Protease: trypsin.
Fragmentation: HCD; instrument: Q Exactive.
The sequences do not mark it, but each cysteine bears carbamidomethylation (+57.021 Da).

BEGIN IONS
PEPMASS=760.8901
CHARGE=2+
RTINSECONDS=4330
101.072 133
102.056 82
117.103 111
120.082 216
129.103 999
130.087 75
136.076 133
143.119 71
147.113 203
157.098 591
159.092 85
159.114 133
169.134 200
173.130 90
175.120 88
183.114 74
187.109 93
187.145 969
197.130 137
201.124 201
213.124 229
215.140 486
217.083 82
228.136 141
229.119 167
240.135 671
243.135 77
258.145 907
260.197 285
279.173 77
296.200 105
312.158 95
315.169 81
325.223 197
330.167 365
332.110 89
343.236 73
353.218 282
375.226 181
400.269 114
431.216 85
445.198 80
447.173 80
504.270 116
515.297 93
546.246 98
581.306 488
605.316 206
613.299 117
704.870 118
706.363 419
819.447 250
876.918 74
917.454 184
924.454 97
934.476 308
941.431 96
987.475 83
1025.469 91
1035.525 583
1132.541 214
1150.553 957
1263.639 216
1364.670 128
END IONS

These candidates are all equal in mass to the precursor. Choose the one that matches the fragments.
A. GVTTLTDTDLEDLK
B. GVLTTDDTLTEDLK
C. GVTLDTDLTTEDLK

C - GVTLDTDLTTEDLK.

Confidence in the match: 99%
Labelled peaks:
* 102.056 = E immonium
* 129.103 = a2
* 130.087 = y1-NH3
* 147.113 = y1
* 157.098 = b2
* 173.130 = int. VT-CO
* 183.114 = int. VT-H2O
* 187.145 = int. TL-CO
* 197.130 = int. TL-H2O
* 201.124 = int. VT
* 215.140 = int. TL
* 217.083 = int. DT
* 229.119 = int. LD
* 240.135 = b3-H2O
* 258.145 = b3
* 260.197 = y2
* 312.158 = int. TLD-H2O
* 330.167 = int. TLD
* 332.110 = int. DTD
* 353.218 = b4-H2O
* 375.226 = y3
* 431.216 = int. TLDT
* 445.198 = int. LDTD
* 447.173 = int. TTED
* 504.270 = y4
* 605.316 = y5
* 706.363 = y6
* 819.447 = y7
* 917.454 = y8-NH3
* 934.476 = y8
* 1035.525 = y9
* 1132.541 = y10-H2O
* 1150.553 = y10
* 1263.639 = y11
* 1364.670 = y12